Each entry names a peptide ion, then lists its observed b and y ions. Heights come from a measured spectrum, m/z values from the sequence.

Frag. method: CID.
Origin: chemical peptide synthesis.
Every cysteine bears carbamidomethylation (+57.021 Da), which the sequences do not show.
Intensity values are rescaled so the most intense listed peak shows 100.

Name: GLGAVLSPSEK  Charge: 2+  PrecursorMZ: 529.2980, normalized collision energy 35
[171.11 3] (b2),
[228.13 6] (b3),
[274.14 1] (y5^2),
[276.16 1] (y2),
[299.17 20] (b4),
[363.19 1] (y3),
[380.22 2] (y7^2),
[398.24 60] (b5),
[415.73 1] (y8^2),
[444.25 8] (y9^2),
[460.24 24] (y4),
[511.32 67] (b6),
[547.27 79] (y5),
[598.36 18] (b7),
[660.36 100] (y6),
[695.41 1] (b8),
[759.42 45] (y7),
[782.44 1] (b9),
[830.46 4] (y8),
[887.48 21] (y9),
[911.48 4] (b10)

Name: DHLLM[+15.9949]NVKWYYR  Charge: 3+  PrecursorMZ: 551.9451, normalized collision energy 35
[175.12 2] (y1),
[240.13 1] (b4^2),
[251.13 1] (y3^2),
[253.09 28] (b2),
[338.18 2] (y2),
[344.17 2] (y4^2),
[366.18 15] (b3),
[370.67 3] (b6^2),
[408.21 4] (y5^2),
[420.21 2] (b7^2),
[457.75 4] (y6^2),
[479.26 5] (b4),
[484.26 2] (b8^2),
[501.25 8] (y3),
[577.29 2] (b9^2),
[588.29 12] (y8^2),
[626.30 2] (b5),
[644.83 48] (y9^2),
[658.83 2] (b10^2),
[687.32 23] (y4),
[701.37 100] (y10^2),
[740.34 5] (b6),
[740.36 5] (b11^2),
[815.42 8] (y5),
[839.41 5] (b7),
[914.49 1] (y6),
[967.50 1] (b8),
[1028.53 1] (y7),
[1175.57 1] (y8)

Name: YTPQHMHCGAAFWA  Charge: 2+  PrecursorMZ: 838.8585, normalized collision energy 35
[265.12 1] (b2),
[276.13 4] (y2),
[362.17 1] (b3),
[423.20 4] (y3),
[448.20 1] (b7^2),
[460.20 1] (y8^2),
[490.23 1] (b4),
[494.24 2] (y4),
[528.21 1] (b8^2),
[565.28 1] (y5),
[592.24 2] (b10^2),
[594.25 1] (y10^2),
[622.30 2] (y6),
[627.76 20] (b11^2),
[658.28 1] (y11^2),
[701.29 73] (b12^2),
[706.80 93] (y12^2),
[757.33 4] (y13^2),
[758.33 6] (b6),
[782.33 7] (y7),
[794.33 100] (b13^2),
[895.39 7] (b7),
[919.39 11] (y8),
[1050.43 7] (y9),
[1055.42 6] (b8),
[1112.44 2] (b9),
[1183.48 14] (b10),
[1187.49 9] (y10),
[1254.51 18] (b11),
[1315.55 1] (y11),
[1401.58 18] (b12),
[1412.60 6] (y12)

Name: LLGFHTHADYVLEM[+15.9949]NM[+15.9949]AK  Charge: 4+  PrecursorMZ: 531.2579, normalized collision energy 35
[183.10 1] (y3^2),
[218.15 5] (y2),
[227.18 7] (b2),
[240.12 1] (y4^2),
[269.48 1] (b7^3),
[284.20 1] (b3),
[293.16 1] (b8^3),
[313.64 14] (y5^2),
[331.50 2] (b9^3),
[335.19 1] (b6^2),
[365.19 3] (y3),
[378.16 19] (y6^2),
[385.86 2] (b10^3),
[403.72 2] (b7^2),
[418.88 5] (b11^3),
[431.27 1] (b4),
[434.70 30] (y7^2),
[439.24 2] (b8^2),
[456.58 11] (b12^3),
[479.23 21] (y4),
[484.23 2] (y8^2),
[485.22 2] (y12^3),
[496.75 4] (b9^2),
[499.59 15] (b13^3),
[548.60 15] (b14^3),
[564.59 5] (y14^3),
[568.32 1] (b5),
[578.28 23] (b10^2),
[586.62 1] (b15^3),
[626.26 44] (y5),
[627.82 100] (b11^2),
[632.62 36] (y16^3),
[635.63 26] (b16^3),
[658.80 1] (y11^2),
[669.37 1] (b6),
[684.36 71] (b12^2),
[748.88 23] (b13^2),
[755.31 32] (y6),
[806.43 1] (b7),
[822.40 2] (b14^2),
[846.38 1] (y14^2),
[868.39 8] (y7),
[877.47 1] (b8),
[879.42 3] (b15^2),
[952.94 1] (b16^2),
[967.46 1] (y8),
[992.49 1] (b9),
[1155.56 1] (b10),
[1254.63 1] (b11),
[1367.71 1] (b12)

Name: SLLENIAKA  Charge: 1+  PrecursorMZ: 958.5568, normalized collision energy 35
[289.19 2] (y3),
[314.21 6] (b3),
[402.27 8] (y4),
[443.25 8] (b4),
[516.31 31] (y5),
[557.29 28] (b5),
[645.36 12] (y6),
[670.38 100] (b6),
[741.41 64] (b7),
[758.44 20] (y7),
[869.51 28] (b8),
[871.52 1] (y8)

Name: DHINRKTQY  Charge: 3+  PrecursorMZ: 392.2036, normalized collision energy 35
[182.08 44] (y1),
[253.09 26] (b2),
[270.14 6] (y4^2),
[310.14 12] (y2),
[318.66 4] (b5^2),
[348.20 36] (y5^2),
[366.18 21] (b3),
[382.71 61] (b6^2),
[405.22 11] (y6^2),
[411.19 3] (y3),
[461.76 100] (y7^2),
[480.22 8] (b4),
[497.26 56] (b8^2),
[530.29 4] (y8^2),
[636.32 2] (b5),
[764.42 2] (b6),
[865.46 1] (b7)

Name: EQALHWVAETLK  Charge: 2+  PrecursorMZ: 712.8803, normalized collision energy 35
[258.11 5] (b2),
[260.20 4] (y2),
[329.15 12] (b3),
[361.24 16] (y3),
[383.19 5] (b6^2),
[442.23 10] (b4),
[468.24 6] (b8^2),
[490.29 10] (y4),
[492.27 33] (y8^2),
[561.32 65] (y5),
[579.29 23] (b5),
[583.29 34] (b10^2),
[584.33 43] (y10^2),
[639.83 46] (b11^2),
[648.36 23] (y11^2),
[660.39 52] (y6),
[765.37 23] (b6),
[846.47 100] (y7),
[864.44 30] (b7),
[935.47 10] (b8),
[983.53 97] (y8),
[1064.52 17] (b9),
[1096.61 18] (y9),
[1165.56 11] (b10),
[1167.65 20] (y10),
[1278.65 7] (b11),
[1295.71 1] (y11)

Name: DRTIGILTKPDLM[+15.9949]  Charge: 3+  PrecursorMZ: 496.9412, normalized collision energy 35
[166.05 14] (y1),
[187.10 2] (b3^2),
[272.14 2] (b2),
[272.15 2] (b5^2),
[279.14 16] (y2),
[310.16 1] (y5^2),
[328.69 11] (b6^2),
[360.68 23] (y6^2),
[373.18 1] (b3),
[385.23 65] (b7^2),
[394.16 2] (y3),
[417.23 59] (y7^2),
[435.76 25] (b8^2),
[486.27 7] (b4),
[491.22 50] (y4),
[502.28 1] (y9^2),
[543.29 20] (b5),
[548.33 4] (b10^2),
[558.82 1] (y10^2),
[605.84 30] (b11^2),
[609.34 2] (y11^2),
[619.31 26] (y5),
[656.37 100] (b6),
[662.39 64] (b12^2),
[687.39 2] (y12^2),
[720.36 78] (y6),
[769.46 20] (b7),
[833.44 14] (y7),
[870.50 10] (b8),
[946.53 1] (y8),
[998.60 1] (b9),
[1003.55 1] (y9),
[1095.65 1] (b10),
[1116.63 1] (y10)

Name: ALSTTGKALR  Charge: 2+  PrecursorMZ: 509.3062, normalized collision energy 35
[175.12 5] (y1),
[185.13 8] (b2),
[272.16 5] (b3),
[288.20 4] (y2),
[323.21 6] (y6^2),
[330.19 1] (b7^2),
[359.24 11] (y3),
[373.21 1] (b4),
[373.73 13] (y7^2),
[417.25 100] (y8^2),
[422.25 2] (b9^2),
[473.79 24] (y9^2),
[474.26 24] (b5),
[487.34 23] (y4),
[531.28 2] (b6),
[544.36 31] (y5),
[645.40 29] (y6),
[659.37 3] (b7),
[730.41 3] (b8),
[746.45 16] (y7),
[833.48 41] (y8),
[843.49 6] (b9),
[946.57 1] (y9)

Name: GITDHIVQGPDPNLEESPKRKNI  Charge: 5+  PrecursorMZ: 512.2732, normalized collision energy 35
[171.11 8] (b2),
[246.14 1] (y2),
[252.50 1] (y6^3),
[272.16 1] (b3),
[281.51 1] (y7^3),
[319.17 1] (b6^2),
[367.54 3] (y9^3),
[368.70 16] (b7^2),
[374.24 1] (y3),
[378.25 1] (y6^2),
[387.19 1] (b4),
[405.23 7] (y10^3),
[421.76 3] (y7^2),
[432.73 20] (b8^2),
[443.25 4] (y11^3),
[461.24 8] (b9^2),
[475.60 100] (y12^3),
[486.29 13] (y8^2),
[524.25 1] (b5),
[550.81 21] (y9^2),
[567.28 26] (b11^2),
[607.35 18] (y10^2),
[607.99 91] (y16^3),
[615.81 2] (b12^2),
[637.33 9] (b6),
[658.44 1] (y5),
[664.37 16] (y11^2),
[672.83 12] (b13^2),
[678.70 1] (y18^3),
[712.90 28] (y12^2),
[724.39 1] (y19^3),
[728.71 1] (b20^3),
[729.37 2] (b14^2),
[736.40 8] (b7),
[755.49 1] (y6),
[762.73 1] (y20^3),
[770.41 3] (y13^2),
[771.40 2] (b21^3),
[793.89 1] (b15^2),
[796.42 2] (y21^3),
[809.42 1] (b22^3),
[818.94 8] (y14^2),
[842.52 1] (y7),
[847.45 14] (y15^2),
[858.42 1] (b16^2),
[864.46 4] (b8),
[911.48 1] (y16^2),
[921.48 2] (b9),
[1014.51 1] (b19^2),
[1017.55 1] (y18^2),
[1018.53 1] (b10),
[1100.61 1] (y9),
[1133.56 1] (b11),
[1230.61 1] (b12)

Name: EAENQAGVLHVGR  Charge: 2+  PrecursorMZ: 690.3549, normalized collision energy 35
[201.09 1] (b2),
[232.14 17] (y2),
[330.13 2] (b3),
[331.21 21] (y3),
[369.22 1] (y7^2),
[404.74 1] (y8^2),
[444.17 2] (b4),
[468.27 64] (y4),
[525.79 34] (y10^2),
[572.23 14] (b5),
[581.35 100] (y5),
[590.32 24] (y11^2),
[603.30 9] (b12^2),
[625.83 75] (y12^2),
[643.27 10] (b6),
[680.42 56] (y6),
[700.29 1] (b7),
[737.44 85] (y7),
[799.36 9] (b8),
[808.48 66] (y8),
[912.44 9] (b9),
[936.54 15] (y9),
[1049.50 21] (b10),
[1050.58 20] (y10),
[1148.57 22] (b11),
[1179.62 2] (y11),
[1205.59 4] (b12),
[1250.66 3] (y12)

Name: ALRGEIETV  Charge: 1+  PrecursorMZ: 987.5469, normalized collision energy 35
[341.23 15] (b3),
[398.25 3] (b4),
[461.26 1] (y4),
[527.29 31] (b5),
[590.30 1] (y5),
[640.38 12] (b6),
[647.32 1] (y6),
[769.42 100] (b7),
[803.43 14] (y7),
[870.47 19] (b8),
[916.51 4] (y8)

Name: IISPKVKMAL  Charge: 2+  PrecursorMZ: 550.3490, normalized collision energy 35
[203.14 8] (y2),
[227.18 18] (b2),
[270.18 1] (b5^2),
[281.18 1] (y5^2),
[314.21 14] (b3),
[334.18 2] (y3),
[345.22 6] (y6^2),
[383.76 2] (b7^2),
[393.75 13] (y7^2),
[411.26 5] (b4),
[437.26 100] (y8^2),
[449.28 8] (b8^2),
[462.27 32] (y4),
[484.80 78] (b9^2),
[493.81 82] (y9^2),
[539.36 2] (b5),
[561.34 4] (y5),
[638.42 4] (b6),
[689.44 6] (y6),
[766.52 6] (b7),
[786.49 31] (y7),
[873.52 52] (y8),
[897.56 7] (b8),
[968.60 8] (b9),
[986.61 3] (y9)

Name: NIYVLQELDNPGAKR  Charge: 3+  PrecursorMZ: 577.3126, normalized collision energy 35
[175.12 1] (y1),
[187.63 1] (y3^2),
[216.14 1] (y4^2),
[228.13 4] (b2),
[264.67 1] (y5^2),
[321.69 1] (y6^2),
[374.25 1] (y3),
[379.20 1] (y7^2),
[391.20 2] (b3),
[431.27 1] (y4),
[435.74 1] (y8^2),
[490.27 1] (b4),
[500.26 1] (y9^2),
[528.33 1] (y5),
[564.29 2] (y10^2),
[603.35 1] (b5),
[620.84 4] (y11^2),
[642.37 1] (y6),
[670.37 7] (y12^2),
[731.41 1] (b6),
[751.90 100] (y13^2),
[757.40 1] (y7),
[778.41 1] (b14^2),
[808.44 2] (y14^2),
[860.45 1] (b7),
[973.54 1] (b8),
[999.52 1] (y9),
[1088.56 1] (b9),
[1202.61 1] (b10)